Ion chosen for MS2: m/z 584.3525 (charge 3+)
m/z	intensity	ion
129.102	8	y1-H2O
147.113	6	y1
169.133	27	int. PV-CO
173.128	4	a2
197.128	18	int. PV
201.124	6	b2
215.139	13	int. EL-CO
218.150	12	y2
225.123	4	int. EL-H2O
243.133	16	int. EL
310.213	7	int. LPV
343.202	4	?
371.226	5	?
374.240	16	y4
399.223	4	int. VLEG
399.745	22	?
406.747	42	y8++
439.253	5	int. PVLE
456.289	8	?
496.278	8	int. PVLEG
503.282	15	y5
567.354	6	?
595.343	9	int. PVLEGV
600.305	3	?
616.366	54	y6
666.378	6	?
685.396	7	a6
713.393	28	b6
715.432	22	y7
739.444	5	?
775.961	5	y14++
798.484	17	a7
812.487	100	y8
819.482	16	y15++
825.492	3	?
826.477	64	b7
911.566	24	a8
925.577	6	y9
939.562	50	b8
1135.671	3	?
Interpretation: ISNIRELLPVLEGVAK
Probability correct: 99%
Mods: none; Theoretical neutral mass: 1750.0353 Da; Error: +0.2 ppm; Bonds covered: 11 of 15; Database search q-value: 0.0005

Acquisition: Conditions of this sample: organism: unclassified Chromatiaceae bacterium; strain: isolate SS13; material: cells. enzyme=trypsin. Acquisition was done on Q Exactive HF.